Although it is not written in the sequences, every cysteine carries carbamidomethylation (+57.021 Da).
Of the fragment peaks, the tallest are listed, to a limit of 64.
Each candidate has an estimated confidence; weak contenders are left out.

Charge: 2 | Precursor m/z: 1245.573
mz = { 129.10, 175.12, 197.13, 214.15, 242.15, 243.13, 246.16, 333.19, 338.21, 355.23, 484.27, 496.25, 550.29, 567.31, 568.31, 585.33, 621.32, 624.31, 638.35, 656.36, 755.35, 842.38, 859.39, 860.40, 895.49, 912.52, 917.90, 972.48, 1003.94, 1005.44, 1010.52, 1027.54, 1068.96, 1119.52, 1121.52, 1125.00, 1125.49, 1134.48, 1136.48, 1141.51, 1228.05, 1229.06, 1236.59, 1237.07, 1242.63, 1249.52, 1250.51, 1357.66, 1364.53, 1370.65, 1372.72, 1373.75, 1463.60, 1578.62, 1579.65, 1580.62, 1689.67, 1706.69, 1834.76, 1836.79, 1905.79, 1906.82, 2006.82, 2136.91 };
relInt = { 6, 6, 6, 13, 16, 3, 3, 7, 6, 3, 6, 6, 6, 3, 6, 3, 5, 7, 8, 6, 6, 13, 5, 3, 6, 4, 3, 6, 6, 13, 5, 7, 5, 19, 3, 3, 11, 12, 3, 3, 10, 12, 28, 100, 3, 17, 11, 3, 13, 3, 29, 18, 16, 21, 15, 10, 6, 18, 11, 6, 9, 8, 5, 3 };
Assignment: QIIETAKQDVDDEYSMQYSAR [99%]
Modifications: none; Backbone bonds with an ion: 19 of 20; From protein: SWI/SNF-related matrix-associated actin-dependent regulator of chromatin subfamily A member 2 (SMARCA2, P51531); Protein's organism: Homo sapiens; Order not shown by the fragments: Q1-I2
Peaks accounted for: 175.12 y1 | 214.15 a2 | 242.15 b2 | 243.13 int IE | 246.16 y2 | 333.19 y3 | 338.21 b3-NH3 | 355.23 b3 | 484.27 b4 | 496.25 y4 | 567.31 b5-H2O | 568.31 b5-NH3 | 585.33 b5 | 621.32 b11 2+ | 624.31 y5 | 638.35 b6-H2O | 656.36 b6 | 755.35 y6 | 842.38 y7 | 859.39 b15-H2O 2+ | 895.49 b8-NH3 | 912.52 b8 | 917.90 y15 2+ | 1003.94 y17 2+ | 1005.44 y8 | 1010.52 b9-NH3 | 1027.54 b9 | 1125.00 y19 2+ | 1134.48 y9 | 1236.59 p-H2O 2+ | 1237.07 p-NH3 2+ | 1249.52 y10 | 1364.53 y11 | 1463.60 y12 | 1578.62 y13 | 1689.67 y14-NH3 | 1706.69 y14 | 1834.76 y15 | 1905.79 y16

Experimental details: Biological source: Homo sapiens. Recorded for this sample: extract: whole proteome; method: triplex SILAC (light/medium/heavy), basic reversed-phase fractionation, Q Exactive; silac mix: light lenalidomide 1 uM, medium lenalidomide 10 uM, heavy DMSO; fraction: 15. Proteins were cut into peptides with trypsin. Frag. method: HCD.